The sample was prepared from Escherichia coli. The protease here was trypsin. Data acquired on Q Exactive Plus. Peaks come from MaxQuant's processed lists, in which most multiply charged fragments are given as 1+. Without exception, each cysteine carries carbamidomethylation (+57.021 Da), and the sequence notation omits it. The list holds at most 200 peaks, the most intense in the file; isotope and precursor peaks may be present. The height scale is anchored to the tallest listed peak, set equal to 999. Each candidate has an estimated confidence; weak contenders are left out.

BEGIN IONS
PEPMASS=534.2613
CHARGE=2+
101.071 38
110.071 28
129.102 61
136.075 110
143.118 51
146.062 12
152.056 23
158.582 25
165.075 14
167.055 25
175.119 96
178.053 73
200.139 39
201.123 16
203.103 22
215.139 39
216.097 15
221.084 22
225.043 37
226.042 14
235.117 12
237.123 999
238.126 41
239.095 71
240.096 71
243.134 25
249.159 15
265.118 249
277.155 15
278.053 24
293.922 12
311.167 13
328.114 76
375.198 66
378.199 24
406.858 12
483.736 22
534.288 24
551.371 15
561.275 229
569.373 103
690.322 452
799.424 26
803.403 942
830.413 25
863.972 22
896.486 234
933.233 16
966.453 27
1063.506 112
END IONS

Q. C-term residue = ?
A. Arginine, i.e. R.

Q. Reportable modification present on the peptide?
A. The answer is no.

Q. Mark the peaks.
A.
136.075	imm Y
175.119	y1
215.139	int LE-28
237.123	a2
238.126	a2 iso1
243.134	int LE
249.159	int YL-28
265.118	b2
277.155	int YL
375.198	y3
378.199	b3
483.736	y7(2+)
561.275	y4
690.322	y5
803.403	y6
966.453	y7

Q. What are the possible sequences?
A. TYLEWAER [near certain]

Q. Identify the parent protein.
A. Ribosomal RNA large subunit methyltransferase K/L (rlmL, Q8XDB2), residues 572 to 579.

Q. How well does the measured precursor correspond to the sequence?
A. From the calculated m/z, 534.2615, an error of -0.3 ppm follows.

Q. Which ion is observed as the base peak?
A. The annotation at m/z 237.123 is a2, which stands for the first 2 residues (TY), charge 1+, minus CO.